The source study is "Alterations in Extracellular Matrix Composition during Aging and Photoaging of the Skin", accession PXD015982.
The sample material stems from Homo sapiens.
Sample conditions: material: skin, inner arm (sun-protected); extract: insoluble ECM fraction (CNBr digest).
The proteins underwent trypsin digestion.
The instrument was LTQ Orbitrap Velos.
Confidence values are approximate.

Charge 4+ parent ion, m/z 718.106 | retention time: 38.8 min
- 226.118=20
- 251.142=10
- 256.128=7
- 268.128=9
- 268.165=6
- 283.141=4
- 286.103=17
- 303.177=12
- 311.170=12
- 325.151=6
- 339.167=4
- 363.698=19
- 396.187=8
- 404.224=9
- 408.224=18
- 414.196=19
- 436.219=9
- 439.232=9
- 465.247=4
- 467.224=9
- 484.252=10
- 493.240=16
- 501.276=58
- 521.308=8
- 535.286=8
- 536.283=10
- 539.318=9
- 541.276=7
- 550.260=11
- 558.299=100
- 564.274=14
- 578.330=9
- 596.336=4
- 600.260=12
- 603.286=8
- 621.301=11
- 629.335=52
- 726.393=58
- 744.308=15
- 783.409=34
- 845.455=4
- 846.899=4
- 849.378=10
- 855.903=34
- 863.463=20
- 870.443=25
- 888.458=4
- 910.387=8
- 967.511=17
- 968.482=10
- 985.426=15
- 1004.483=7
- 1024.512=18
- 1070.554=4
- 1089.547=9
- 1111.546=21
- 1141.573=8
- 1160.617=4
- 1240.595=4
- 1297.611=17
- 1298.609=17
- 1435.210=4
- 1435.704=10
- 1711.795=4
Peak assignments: 303.177 (y3), 404.224 (y4), 501.276 (y5), 251.142 (y5²⁺), 558.299 (y6), 629.335 (y7), 726.393 (y8), 363.698 (y8²⁺), 783.409 (y9), 870.443 (y10), 484.252 (y11²⁺), 1024.512 (y12), 1111.546 (y13), 1240.595 (y14), 1297.611 (y15), 855.903 (y19²⁺), 539.318 (b6), 596.336 (b7), 863.463 (b10), 541.276 (y6-NH3), 846.899 (y19-H2O²⁺), 311.170 (b4-H2O), 408.224 (b5-H2O), 521.308 (b6-H2O), 578.330 (b7-H2O), 845.455 (b10-H2O), 1070.554 (b13-H2O), 1435.210 (prec²⁺), 226.118 (int GPA), 256.128 (int TGP), 268.128 (int GPP[Oxidation]), 268.165 (int GPI), 283.141 (int GPAG), 286.103 (int P[Oxidation]GD), 325.151 (int GPP[Oxidation]G), 339.167 (int P[Oxidation]GPA), 396.187 (int P[Oxidation]GPAG), 414.196 (int P[Oxidation]GDK), 436.219 (int PP[Oxidation]GPA), 467.224 (int P[Oxidation]GPAGA), 493.240 (int PP[Oxidation]GPAG), 535.286 (int PIGPP[Oxidation]G), 600.260 (int P[Oxidation]GDKGE), 1298.609 (y15 iso1), 1435.704 (prec²⁺ iso1)
Likeliest peptide: GLTGPIGPP[Oxidation]GPAGAP[Oxidation]GDKGESGPSGPAGPTGAR
ID confidence: leaning, 70%
Runners-up: none
Precursor neutral mass: 2868.395 Da